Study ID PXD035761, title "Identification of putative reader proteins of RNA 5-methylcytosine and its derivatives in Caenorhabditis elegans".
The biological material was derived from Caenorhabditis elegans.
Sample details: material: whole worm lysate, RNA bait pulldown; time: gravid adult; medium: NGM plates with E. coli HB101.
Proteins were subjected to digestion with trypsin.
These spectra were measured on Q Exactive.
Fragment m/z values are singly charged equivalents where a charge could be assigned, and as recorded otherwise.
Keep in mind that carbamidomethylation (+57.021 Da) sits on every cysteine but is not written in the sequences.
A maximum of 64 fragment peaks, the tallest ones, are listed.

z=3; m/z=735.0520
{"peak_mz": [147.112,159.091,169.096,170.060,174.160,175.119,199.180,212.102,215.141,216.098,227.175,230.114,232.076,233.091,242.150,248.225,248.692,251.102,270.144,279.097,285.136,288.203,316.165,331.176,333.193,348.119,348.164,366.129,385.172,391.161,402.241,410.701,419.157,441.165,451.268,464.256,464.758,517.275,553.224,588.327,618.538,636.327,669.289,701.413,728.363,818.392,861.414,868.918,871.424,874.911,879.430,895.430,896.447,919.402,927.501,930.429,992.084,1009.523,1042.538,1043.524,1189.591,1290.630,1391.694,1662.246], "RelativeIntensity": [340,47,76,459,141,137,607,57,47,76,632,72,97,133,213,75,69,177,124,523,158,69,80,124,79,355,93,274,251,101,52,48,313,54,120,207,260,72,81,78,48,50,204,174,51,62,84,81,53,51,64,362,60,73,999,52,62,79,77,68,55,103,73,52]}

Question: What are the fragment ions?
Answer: {"y1 +R": 175.119, "y2 +I": 288.203, "y3 +Y": 451.268, "y4 +H": 588.327, "y5 +L": 701.413, "y7 +PE": 927.501, "y7^2": 464.256, "y8 +D": 1042.538, "y9 +F": 1189.591, "y10 +T": 1290.630, "y11 +T": 1391.694, "b2 +IL": 227.175, "a2": 199.180}

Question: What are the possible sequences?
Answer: {"ILIQTNETTFDPELHYIR": "almost certain, 99%"}

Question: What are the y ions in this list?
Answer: y1, y2, y3, y4, y5, y7, y8, y9, y10 and y11.

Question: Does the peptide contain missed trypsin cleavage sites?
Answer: No site was missed.

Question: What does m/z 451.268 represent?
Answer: m/z 451.268 = y3; the last 3 residues (YIR), charge 1+.